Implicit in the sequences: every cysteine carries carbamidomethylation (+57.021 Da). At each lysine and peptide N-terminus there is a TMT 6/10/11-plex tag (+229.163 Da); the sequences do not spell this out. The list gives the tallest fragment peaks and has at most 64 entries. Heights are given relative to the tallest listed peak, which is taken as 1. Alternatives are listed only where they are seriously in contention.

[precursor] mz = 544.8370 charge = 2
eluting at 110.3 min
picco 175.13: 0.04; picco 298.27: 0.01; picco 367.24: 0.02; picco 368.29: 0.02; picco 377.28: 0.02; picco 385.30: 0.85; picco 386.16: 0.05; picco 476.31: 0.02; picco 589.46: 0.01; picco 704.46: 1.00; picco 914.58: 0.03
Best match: FVLDPIR
Estimated probability: 99%
Modifications: only the fixed ones
Molecular formula: C49[13C]4H86N11[15N]O12
Theoretical neutral mass: 1087.6593 Da
Error: +0.2 ppm
Explained intensity: 99%
Bonds covered: 5 of 6
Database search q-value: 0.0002
Source protein: Ribosome biogenesis protein BRX1 (PAPYR_2940, A0ABQ8USL6)
Protein's organism: Paratrimastix pyriformis
Measured neutral mass: 1087.659 Da
Ion assignments:
* 175.13 = y1
* 367.24 = y3-H2O
* 377.28 = b1
* 385.30 = y3
* 386.16 = y3 13C
* 476.31 = b2
* 589.46 = b3
* 704.46 = b4
* 914.58 = b6

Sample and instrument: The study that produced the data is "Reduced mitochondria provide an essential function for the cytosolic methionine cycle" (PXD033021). The sample originates from Paratrimastix pyriformis. Sample details: material: cells; tmt channels: differential centrifugation subcellular fractions (LOPIT). Digest: trypsin. Setup: Orbitrap Fusion, CID. Fragment tolerance: 0.5 m/z.